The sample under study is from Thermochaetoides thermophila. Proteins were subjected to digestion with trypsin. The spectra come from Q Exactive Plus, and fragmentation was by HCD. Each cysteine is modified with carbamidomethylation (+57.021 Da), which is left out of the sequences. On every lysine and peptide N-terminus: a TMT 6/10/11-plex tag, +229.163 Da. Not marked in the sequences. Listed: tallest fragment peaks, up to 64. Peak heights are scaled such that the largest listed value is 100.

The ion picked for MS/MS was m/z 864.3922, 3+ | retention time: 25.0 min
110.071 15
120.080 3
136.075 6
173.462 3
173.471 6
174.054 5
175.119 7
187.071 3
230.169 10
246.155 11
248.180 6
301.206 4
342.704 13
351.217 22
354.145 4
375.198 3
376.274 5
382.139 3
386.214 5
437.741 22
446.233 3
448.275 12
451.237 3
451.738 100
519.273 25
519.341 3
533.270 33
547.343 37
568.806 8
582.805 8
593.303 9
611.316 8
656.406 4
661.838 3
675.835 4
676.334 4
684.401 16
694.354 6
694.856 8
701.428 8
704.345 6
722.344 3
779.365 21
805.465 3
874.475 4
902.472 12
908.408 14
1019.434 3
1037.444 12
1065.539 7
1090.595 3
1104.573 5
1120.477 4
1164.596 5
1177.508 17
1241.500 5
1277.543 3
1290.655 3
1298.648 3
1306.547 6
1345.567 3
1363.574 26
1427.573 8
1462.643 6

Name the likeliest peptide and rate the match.
AFVHW[+31.9898]YVGEGM[+15.9949]EEGEFAEAR
Confidence: good

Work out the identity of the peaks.
451.738: b5^2+, 547.343: b3, 533.270: b6^2+, 1363.574: y13-CH4SO, 779.365: y7, 1177.508: y11-CH4SO, 684.401: b4, 110.071: immonium H, 908.408: y8, 342.704: b4^2+, 902.472: b5, 448.275: b2, 1037.444: y9, 246.155: y2, 230.169: whole tag, 593.303: y5, 611.316: b8^2+, 1427.573: y13, 582.805: b7^2+, 1065.539: b6, 175.119: y1, 1462.643: y14-CH4SO, 704.345: b10^2+, 1306.547: y12-CH4SO, 136.075: immonium Y, 1241.500: y11, 1164.596: b7, 874.475: a5, 301.206: b1, 656.406: a4, 676.334: b9^2+ iso1, 354.145: internal W[+31.9898]Y-CO, 675.835: b9^2+, 446.233: y4, 1019.434: y9-H2O, 722.344: y6, 375.198: y3, 120.080: immonium F, 382.139: internal W[+31.9898]Y, 187.071: internal GE